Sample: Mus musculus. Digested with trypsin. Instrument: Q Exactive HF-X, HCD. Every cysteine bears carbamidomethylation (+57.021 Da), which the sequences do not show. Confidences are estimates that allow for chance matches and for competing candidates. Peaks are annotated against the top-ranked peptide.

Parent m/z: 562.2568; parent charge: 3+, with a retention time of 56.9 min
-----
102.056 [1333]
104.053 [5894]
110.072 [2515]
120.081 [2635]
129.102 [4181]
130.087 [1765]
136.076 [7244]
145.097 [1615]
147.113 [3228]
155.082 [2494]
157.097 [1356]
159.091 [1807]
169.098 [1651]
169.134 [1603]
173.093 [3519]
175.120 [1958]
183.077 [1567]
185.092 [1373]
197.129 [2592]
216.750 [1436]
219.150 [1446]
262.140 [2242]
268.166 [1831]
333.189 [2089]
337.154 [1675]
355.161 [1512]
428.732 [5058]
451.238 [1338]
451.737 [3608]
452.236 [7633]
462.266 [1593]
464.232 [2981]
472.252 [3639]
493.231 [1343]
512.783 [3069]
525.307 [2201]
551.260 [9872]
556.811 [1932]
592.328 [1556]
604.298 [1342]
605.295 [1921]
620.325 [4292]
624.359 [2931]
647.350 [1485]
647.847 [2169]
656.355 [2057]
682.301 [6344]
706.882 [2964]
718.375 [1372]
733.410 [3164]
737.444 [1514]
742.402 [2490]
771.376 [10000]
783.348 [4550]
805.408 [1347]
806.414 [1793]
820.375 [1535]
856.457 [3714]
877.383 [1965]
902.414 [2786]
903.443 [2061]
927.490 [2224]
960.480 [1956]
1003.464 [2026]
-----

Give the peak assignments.
| m/z | ion |
|---|---|
| 175.120 | y1 |
| 333.189 | y3 |
| 464.232 | y4 |
| 551.260 | y5 |
| 682.301 | y6 |
| 783.348 | y7 |
| 656.355 | b8 |
| 771.376 | b9 |
| 902.414 | b10 |
| 1003.464 | b11 |
| 493.231 | b11-H2O^2 |
| 104.053 | imm. M |

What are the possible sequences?
- RAGLGSGGDMTMSMTGR - 99%
Probably mixed in: VPAPFSPPPSK [z=2] - y1 147.113, b2 197.129, b3 268.166, y5 525.307, y8 856.457, y9 927.490